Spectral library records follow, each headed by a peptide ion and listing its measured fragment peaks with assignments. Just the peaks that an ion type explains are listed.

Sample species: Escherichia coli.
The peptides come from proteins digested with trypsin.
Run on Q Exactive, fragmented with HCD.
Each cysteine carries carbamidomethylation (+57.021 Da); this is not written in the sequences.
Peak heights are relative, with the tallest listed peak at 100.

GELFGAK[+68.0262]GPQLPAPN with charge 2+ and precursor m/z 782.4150
[101.071,4] [Imm-Q]
[120.081,7] [Imm-F]
[133.061,5] [y1]
[141.102,2] [internal-PA-CO]
[159.077,2] [a2]
[169.097,5] [internal-PA]
[187.071,4] [b2]
[212.103,1] [y2-H2O]
[213.087,9] [y2-NH3]
[226.119,4] [internal-PQ]
[230.114,100] [y2]
[254.149,2] [internal-K[+68.0262]G]
[268.165,2] [internal-AK[+68.0262]]
[283.141,3] [y3-H2O]
[300.155,5] [b3]
[301.153,4] [y3]
[325.186,4] [internal-GAK[+68.0262]]
[339.202,3] [internal-PQL]
[381.177,1] [y4-NH3]
[396.226,4] [internal-GPQL]
[398.204,17] [y4]
[507.297,2] [internal-PQLPA]
[511.294,3] [y5]
[547.288,2] [a6]
[575.287,2] [b6]
[736.400,1] [y7]
[753.390,2] [b7-H2O]
[771.405,2] [b7]
[793.418,2] [y8]
[828.429,2] [b8]
[1166.618,2] [b11]
Reliability: 0.90

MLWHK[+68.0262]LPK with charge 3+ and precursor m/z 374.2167
[101.108,3] [Imm-K]
[104.053,100] [Imm-M]
[110.072,41] [Imm-H]
[129.102,53] [y1-H2O]
[130.087,16] [y1-NH3]
[147.113,42] [y1]
[159.092,48] [Imm-W]
[217.137,53] [a2]
[226.155,24] [y2-H2O]
[227.138,4] [y2-NH3]
[244.166,78] [y2]
[245.131,4] [b2]
[272.175,23] [internal-LW-CO]
[282.217,8] [internal-K[+68.0262]L-CO]
[300.170,7] [internal-LW]
[310.212,5] [internal-K[+68.0262]L]
[324.146,22] [internal-WH]
[334.187,41] [internal-HK[+68.0262]]
[345.718,44] [y5++]
[357.250,11] [y3]
[430.246,32] [y6-NH3++]
[437.229,11] [internal-LWH]
[438.759,18] [y6++]
[447.272,27] [internal-HK[+68.0262]L]
[495.300,5] [y7++]
[520.268,28] [internal-WHK[+68.0262]]
[553.372,26] [y4]
[633.350,17] [internal-LWHK[+68.0262]]
[690.430,41] [y5]
[876.510,6] [y6]
Reliability: 0.90

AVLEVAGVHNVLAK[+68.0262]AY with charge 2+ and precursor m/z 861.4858
[110.072,75] [Imm-H]
[136.076,100] [Imm-Y]
[143.118,34] [a2]
[171.113,69] [b2]
[182.081,69] [y1]
[253.118,42] [y2]
[284.196,37] [b3]
[339.203,49] [internal-AK[+68.0262]A]
[342.202,21] [internal-VLE]
[381.252,24] [internal-LAK[+68.0262]]
[413.241,43] [b4]
[449.241,36] [y3]
[464.261,19] [internal-HNVL]
[512.310,15] [b5]
[640.367,18] [b7]
[762.430,17] [b15-NH3++]
[876.497,32] [b9]
[990.538,58] [b10]
[1061.619,16] [a11]
[1089.606,82] [b11]
[1202.691,78] [b12]
[1273.730,84] [b13]
Reliability: 0.90

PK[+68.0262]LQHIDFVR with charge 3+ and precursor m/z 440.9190
[101.071,2] [Imm-Q]
[110.072,100] [Imm-H]
[112.087,3] [Imm-R-NH3]
[120.081,8] [Imm-F]
[158.092,2] [y1-NH3]
[175.119,28] [y1]
[235.108,2] [internal-DF-CO]
[257.161,7] [y2-NH3]
[263.103,3] [internal-DF]
[266.187,12] [a2]
[274.187,3] [y2]
[282.217,14] [internal-K[+68.0262]L-CO]
[294.181,24] [b2]
[310.213,3] [internal-K[+68.0262]L]
[336.696,15] [b5++]
[393.716,14] [y6++]
[404.230,2] [y3-NH3]
[407.263,20] [b3]
[421.256,41] [y3]
[438.270,6] [internal-K[+68.0262]LQ]
[448.740,7] [y7-H2O++]
[449.236,9] [y7-NH3++]
[450.751,7] [b7++]
[507.331,2] [a4]
[514.289,4] [y8++]
[519.257,3] [y4-NH3]
[535.326,27] [b4]
[536.280,57] [y4]
[612.346,11] [y9++]
[644.386,7] [a5]
[649.367,35] [y5]
[672.382,10] [b5]
[786.422,19] [y6]
[897.452,3] [y7-NH3]
Reliability: 0.90

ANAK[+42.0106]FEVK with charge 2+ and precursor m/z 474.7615
[120.081,15] [Imm-F]
[126.091,100] [Imm-K(ac)-NH3]
[129.102,40] [y1-H2O]
[130.086,25] [y1-NH3]
[143.118,16] [Imm-K(ac)]
[147.113,45] [y1]
[158.093,22] [a2]
[169.061,48] [b2-NH3]
[186.087,78] [b2]
[242.150,25] [internal-AK[+42.0106]]
[246.181,57] [y2]
[249.121,6] [internal-FE-CO]
[257.124,27] [b3]
[277.117,30] [internal-FE]
[318.183,6] [internal-K[+42.0106]F]
[356.193,4] [internal-NAK[+42.0106]]
[357.214,19] [y3-H2O]
[375.225,21] [y3]
[376.188,8] [internal-FEV]
[389.218,8] [internal-AK[+42.0106]F]
[410.208,4] [b4-NH3]
[447.223,24] [internal-K[+42.0106]FE]
[518.262,18] [internal-AK[+42.0106]FE]
[522.294,75] [y4]
[692.394,33] [y5]
[763.437,56] [y6]
[877.471,7] [y7]
Reliability: 0.90